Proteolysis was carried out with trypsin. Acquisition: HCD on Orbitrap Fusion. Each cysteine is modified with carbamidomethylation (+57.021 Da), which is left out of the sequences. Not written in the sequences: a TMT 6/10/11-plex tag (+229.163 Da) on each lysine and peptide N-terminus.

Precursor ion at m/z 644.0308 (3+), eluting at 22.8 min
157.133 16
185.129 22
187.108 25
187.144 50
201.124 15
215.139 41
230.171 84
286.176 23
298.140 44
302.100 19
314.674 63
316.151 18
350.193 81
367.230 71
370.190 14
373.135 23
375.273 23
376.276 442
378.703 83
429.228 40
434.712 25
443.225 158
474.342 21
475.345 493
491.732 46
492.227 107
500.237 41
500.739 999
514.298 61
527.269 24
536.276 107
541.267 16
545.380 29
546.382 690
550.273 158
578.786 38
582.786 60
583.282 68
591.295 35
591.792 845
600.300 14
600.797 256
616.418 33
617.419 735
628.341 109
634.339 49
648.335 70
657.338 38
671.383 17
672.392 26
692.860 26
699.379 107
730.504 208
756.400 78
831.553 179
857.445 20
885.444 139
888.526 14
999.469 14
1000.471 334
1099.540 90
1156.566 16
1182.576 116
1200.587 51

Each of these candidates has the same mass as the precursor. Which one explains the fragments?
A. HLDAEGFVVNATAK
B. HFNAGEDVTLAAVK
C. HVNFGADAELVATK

Answer: B
Matches (b and y ions) = 2 for A, 24 for B and 2 for C.

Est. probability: 99%
Identified fragments: 157.13: LA-CO internal, 185.13: LA internal, 187.14: TL-CO internal, 201.12: VT internal, 215.14: TL internal, 230.17: intact tag, 286.18: TLA internal, 298.14: DVT-H2O internal, 302.10: GED internal, 314.67: b3++, 316.15: DVT internal, 350.19: b4++, 367.23: b1, 370.19: b5-NH3++, 373.14: AGED internal, 376.28: y1, 378.70: b5++, 434.71: b6-NH3++, 443.23: b6++, 475.35: y2, 491.73: b7-H2O++, 492.23: b7-NH3++, 500.74: b7++, 514.30: b2, 541.27: b8-H2O++, 546.38: y3, 550.27: b8++, 591.79: b9-H2O++, 600.80: b9++, 617.42: y4, 628.34: b3, 648.34: b10-H2O++, 657.34: b10++, 671.38: a4, 692.86: b11++, 699.38: b4, 730.50: y5, 756.40: b5, 831.55: y6, 857.45: a6, 885.44: b6, 1000.47: b7, 1099.54: b8, 1182.58: b9-H2O, 1200.59: b9